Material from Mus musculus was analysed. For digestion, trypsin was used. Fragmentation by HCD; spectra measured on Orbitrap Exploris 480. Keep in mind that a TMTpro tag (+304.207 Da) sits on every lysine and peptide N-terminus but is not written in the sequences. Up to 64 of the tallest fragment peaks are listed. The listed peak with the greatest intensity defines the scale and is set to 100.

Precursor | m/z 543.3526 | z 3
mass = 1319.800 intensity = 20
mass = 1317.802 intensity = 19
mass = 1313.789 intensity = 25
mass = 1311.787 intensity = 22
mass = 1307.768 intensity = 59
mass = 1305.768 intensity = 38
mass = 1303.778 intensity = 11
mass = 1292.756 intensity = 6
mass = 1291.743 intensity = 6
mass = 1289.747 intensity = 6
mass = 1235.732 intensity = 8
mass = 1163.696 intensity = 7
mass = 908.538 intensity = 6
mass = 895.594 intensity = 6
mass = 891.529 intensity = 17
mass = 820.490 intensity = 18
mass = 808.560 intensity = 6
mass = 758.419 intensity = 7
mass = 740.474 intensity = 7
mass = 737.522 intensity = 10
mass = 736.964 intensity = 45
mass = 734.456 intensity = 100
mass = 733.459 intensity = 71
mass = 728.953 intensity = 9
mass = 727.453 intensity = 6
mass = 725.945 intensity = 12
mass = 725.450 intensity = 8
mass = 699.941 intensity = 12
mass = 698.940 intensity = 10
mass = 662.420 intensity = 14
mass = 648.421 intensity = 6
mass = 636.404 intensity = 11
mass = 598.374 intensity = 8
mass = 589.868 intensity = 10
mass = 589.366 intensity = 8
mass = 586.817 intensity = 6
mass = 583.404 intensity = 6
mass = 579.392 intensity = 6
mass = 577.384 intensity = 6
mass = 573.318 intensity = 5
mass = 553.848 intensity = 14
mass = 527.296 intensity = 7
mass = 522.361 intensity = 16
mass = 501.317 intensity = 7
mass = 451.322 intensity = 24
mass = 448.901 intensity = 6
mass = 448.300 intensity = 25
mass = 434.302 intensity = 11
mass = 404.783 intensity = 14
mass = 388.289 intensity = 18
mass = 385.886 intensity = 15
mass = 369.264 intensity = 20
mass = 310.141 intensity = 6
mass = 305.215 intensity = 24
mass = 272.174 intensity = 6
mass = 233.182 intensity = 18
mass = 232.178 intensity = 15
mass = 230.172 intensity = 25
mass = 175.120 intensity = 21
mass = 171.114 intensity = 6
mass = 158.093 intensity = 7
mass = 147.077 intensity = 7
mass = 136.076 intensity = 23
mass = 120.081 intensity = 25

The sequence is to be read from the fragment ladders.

A precursor at m/z 543.3526 with charge 3+ means a neutral mass of 1627.036 Da.

y fragments, read from the C-terminus, starting with one water and one proton (19.018):
y1 451.322: +432.304 = K(+304.21)
y2 522.361: +71.039 = A
y3 636.404: +114.043 = N
y4 733.459: +97.055 = P
y5 820.490: +87.031 = S
y6 891.529: +71.039 = A
Last y ion to MH+: 736.51 = K(+304.21) with the terminal +304.21

With a proton (1.007) as the starting point, the b ladder from the N-terminus reads:
b1 737.522: +736.515 = K(+304.21) with the terminal +304.21
b2 808.560: +71.038 = A
b3 895.594: +87.034 = S

The peptide in the match is KASPNAK, at 1627.024 Da by calculation.

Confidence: very strong
Assigned peaks:
intact tag 305.215
b1++ 369.264
b2++ 404.783
b3++ 448.300
y1 451.322
y2 522.361
b5++ 553.848
b6++ 589.366
b6++ isotope 589.868
y3 636.404
y4 733.459
b1 737.522
b2 808.560
y5 820.490
y6 891.529
b3 895.594